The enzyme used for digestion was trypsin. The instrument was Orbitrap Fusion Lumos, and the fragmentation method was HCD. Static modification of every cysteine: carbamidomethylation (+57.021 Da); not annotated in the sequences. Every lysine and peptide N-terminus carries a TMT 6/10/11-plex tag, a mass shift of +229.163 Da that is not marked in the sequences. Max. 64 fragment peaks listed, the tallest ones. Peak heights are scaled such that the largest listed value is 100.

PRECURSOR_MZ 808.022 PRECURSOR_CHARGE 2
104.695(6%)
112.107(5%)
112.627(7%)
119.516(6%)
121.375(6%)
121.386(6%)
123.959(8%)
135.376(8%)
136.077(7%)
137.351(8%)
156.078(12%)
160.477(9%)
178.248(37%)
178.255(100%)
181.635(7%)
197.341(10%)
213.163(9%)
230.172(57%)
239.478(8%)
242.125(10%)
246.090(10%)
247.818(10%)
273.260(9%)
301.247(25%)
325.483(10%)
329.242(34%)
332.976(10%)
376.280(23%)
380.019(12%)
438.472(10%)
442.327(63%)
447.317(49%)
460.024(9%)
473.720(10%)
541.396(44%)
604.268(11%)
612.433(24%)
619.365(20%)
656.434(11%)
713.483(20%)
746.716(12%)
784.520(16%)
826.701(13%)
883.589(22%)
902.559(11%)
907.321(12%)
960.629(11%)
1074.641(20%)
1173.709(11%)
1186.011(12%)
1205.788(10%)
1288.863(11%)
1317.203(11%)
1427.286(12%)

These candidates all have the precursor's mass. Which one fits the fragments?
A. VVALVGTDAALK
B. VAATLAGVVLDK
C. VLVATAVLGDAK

Answer C: VLVATAVLGDAK.

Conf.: confident
Annotated peaks: [(213.16, "int LV"), (230.17, "whole tag"), (301.25, "a1"), (329.24, "b1"), (376.28, "y1"), (442.33, "b2"), (447.32, "y2"), (541.40, "b3"), (612.43, "b4"), (619.37, "y4"), (713.48, "b5"), (784.52, "b6"), (883.59, "b7"), (902.56, "y7"), (1074.64, "y9"), (1173.71, "y10")]